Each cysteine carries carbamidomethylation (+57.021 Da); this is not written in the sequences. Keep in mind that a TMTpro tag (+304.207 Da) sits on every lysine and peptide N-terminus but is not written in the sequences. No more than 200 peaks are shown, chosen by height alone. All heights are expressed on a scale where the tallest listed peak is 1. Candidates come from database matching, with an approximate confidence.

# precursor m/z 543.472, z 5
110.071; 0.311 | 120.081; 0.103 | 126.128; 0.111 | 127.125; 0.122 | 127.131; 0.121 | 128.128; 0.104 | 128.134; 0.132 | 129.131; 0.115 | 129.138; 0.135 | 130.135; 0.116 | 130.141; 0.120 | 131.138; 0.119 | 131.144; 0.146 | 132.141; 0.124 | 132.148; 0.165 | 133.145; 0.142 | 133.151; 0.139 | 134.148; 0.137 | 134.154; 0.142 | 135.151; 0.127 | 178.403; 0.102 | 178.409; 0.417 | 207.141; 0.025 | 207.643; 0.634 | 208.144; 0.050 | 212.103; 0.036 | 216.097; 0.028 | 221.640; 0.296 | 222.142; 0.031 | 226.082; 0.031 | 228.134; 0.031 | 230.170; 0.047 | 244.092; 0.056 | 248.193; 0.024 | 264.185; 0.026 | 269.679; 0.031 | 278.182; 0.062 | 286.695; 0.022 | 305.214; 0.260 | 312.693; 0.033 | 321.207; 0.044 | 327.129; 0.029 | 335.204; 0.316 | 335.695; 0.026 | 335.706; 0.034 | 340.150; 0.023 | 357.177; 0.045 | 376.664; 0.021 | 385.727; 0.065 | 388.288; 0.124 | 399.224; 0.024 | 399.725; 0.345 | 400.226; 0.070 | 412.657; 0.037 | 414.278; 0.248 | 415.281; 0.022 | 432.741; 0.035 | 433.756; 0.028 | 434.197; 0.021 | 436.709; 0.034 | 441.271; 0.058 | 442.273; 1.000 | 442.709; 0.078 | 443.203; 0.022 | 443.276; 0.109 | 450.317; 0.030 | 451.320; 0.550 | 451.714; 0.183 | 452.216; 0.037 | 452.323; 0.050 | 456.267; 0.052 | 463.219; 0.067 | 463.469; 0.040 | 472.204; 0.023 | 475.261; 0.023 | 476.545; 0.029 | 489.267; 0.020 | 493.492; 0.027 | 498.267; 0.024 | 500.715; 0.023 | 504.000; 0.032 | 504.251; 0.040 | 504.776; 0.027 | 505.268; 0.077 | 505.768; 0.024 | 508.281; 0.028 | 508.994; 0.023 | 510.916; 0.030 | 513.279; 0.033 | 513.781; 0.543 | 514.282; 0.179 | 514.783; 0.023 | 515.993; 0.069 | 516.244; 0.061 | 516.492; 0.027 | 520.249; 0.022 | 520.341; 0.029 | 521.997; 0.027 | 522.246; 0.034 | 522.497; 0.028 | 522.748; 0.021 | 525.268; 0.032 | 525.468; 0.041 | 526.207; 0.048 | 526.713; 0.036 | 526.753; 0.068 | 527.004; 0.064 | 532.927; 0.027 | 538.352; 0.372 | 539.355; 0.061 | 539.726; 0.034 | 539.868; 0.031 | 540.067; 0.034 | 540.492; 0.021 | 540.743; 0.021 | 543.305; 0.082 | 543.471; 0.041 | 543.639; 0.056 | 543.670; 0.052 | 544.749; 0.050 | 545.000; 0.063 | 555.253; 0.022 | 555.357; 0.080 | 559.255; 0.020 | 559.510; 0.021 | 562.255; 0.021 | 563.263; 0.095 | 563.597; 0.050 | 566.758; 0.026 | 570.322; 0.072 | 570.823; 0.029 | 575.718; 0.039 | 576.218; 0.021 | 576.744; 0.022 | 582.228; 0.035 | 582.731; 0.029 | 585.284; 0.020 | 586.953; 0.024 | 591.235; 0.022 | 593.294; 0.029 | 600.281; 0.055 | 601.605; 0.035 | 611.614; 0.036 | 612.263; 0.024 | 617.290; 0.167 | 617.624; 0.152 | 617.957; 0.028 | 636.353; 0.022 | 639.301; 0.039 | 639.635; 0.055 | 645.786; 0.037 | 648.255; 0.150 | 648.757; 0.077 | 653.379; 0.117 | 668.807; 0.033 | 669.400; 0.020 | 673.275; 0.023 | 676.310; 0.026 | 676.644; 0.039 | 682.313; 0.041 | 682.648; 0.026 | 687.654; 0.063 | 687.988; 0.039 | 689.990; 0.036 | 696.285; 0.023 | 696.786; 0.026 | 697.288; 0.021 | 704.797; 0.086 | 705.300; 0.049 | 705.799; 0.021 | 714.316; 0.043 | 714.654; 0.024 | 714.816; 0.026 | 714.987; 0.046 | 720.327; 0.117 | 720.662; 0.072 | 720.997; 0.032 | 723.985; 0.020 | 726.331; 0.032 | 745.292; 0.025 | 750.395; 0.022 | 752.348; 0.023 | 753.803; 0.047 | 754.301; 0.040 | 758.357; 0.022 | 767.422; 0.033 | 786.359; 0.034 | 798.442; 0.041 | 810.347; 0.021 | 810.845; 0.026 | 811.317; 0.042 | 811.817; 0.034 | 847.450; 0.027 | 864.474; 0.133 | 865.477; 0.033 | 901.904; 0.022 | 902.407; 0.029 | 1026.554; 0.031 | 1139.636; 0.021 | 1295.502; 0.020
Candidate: HLNEIDLFHCIDPNDSK, carrying a potassium ion in place of a proton (+37.956 Da) at an undetermined site - 0.90
From protein: Prostaglandin E synthase 3 (PTGES3, Q15185)
Position in protein: 49-65
Taxon: Homo sapiens
Peak labels:
110.071	imm(H)
120.081	imm(F)
126.128	reporter
127.125	reporter
127.131	reporter
128.128	reporter
128.134	reporter
129.131	reporter
129.138	reporter
130.135	reporter
130.141	reporter
131.138	reporter
131.144	reporter
132.141	reporter
132.148	reporter
133.145	reporter
133.151	reporter
134.148	reporter
134.154	reporter
135.151	reporter
212.103	int. PN
216.097	int. NE-CO
221.640	b1^2+
222.142	b1^2+ M+1
226.082	int. NE-H2O
228.134	int. LN
244.092	int. NE
269.679	y2^2+
278.182	b2^2+
305.214	tag ion
327.129	int. PND
335.204	b3^2+
335.706	b3^2+ M+1
357.177	int. LNE
399.725	b4^2+
400.226	b4^2+ M+1
414.278	a1
415.281	a1 M+1
432.741	y5^2+
442.273	b1
443.276	b1 M+1
451.320	y1
452.323	y1 M+1
456.267	b5^2+
472.204	int. NEID
475.261	b9^3+
476.545	y9^3+
489.267	int. IDLF
500.715	y6-NH3^2+
504.776	b6-H2O^2+
505.268	b6-NH3^2+
505.768	b6-NH3^2+ M+1
513.781	b6^2+
514.282	b6^2+ M+1
514.783	b6^2+ M+2
520.341	y2-H2O
538.352	y2
539.355	y2 M+1
539.868	p-H2O^5+
540.067	p-NH3^5+
543.471	p^5+
543.670	p^5+ M+1
555.357	b2
563.263	y11^3+
563.597	y11^3+ M+1
570.322	b7^2+
570.823	b7^2+ M+1
601.605	y12^3+
617.290	b12^3+
617.624	b12^3+ M+1
617.957	b12^3+ M+2
636.353	y3-NH3
639.301	y13^3+
639.635	y13^3+ M+1
645.786	y8^2+
653.379	y3
669.400	b3
682.313	y14^3+
682.648	y14^3+ M+1
687.654	b14^3+
687.988	b14^3+ M+1
714.316	y9^2+
714.816	y9^2+ M+1
720.327	y15^3+
720.662	y15^3+ M+1
720.997	y15^3+ M+2
750.395	y4-NH3
767.422	y4
798.442	b4
847.450	y5-NH3
864.474	y5
865.477	y5 M+1
901.904	y12^2+
902.407	y12^2+ M+1
1026.554	b6
1139.636	b7

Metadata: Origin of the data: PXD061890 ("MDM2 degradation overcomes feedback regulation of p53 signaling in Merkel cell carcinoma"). Origin (species): Homo sapiens. Proteolysis: trypsin. Instrument and fragmentation method: Orbitrap Fusion Lumos, HCD.